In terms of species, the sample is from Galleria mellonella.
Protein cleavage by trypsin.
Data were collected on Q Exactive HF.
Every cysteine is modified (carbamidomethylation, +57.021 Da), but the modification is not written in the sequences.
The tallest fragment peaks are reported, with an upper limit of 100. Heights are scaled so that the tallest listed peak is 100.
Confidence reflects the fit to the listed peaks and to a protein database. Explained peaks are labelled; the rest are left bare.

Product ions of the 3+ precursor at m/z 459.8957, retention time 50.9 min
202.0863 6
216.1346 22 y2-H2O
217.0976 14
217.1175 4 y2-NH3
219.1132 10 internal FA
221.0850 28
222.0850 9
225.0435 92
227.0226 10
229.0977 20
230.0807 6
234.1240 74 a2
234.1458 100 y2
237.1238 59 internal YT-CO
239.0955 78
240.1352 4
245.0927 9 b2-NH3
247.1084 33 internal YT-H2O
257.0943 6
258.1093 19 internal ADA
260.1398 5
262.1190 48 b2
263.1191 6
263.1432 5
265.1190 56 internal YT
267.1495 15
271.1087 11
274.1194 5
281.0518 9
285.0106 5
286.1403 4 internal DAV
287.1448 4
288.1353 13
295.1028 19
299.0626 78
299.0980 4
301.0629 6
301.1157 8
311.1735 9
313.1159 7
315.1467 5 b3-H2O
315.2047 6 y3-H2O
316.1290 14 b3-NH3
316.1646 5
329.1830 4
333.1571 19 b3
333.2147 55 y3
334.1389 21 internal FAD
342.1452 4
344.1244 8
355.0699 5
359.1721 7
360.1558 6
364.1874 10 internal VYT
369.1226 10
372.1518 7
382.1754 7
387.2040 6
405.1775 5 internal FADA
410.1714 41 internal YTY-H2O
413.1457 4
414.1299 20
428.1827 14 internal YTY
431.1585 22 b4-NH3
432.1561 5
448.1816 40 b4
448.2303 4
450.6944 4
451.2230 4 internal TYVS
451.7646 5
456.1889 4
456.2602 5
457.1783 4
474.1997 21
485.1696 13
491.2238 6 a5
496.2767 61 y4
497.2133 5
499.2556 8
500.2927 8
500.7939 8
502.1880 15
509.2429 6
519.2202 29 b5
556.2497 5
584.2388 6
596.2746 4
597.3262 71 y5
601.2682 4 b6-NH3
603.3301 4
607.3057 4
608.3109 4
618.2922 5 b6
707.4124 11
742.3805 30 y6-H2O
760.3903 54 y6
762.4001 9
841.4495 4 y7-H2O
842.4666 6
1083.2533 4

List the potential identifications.
NFADAVYTYVSK (secure, 99%)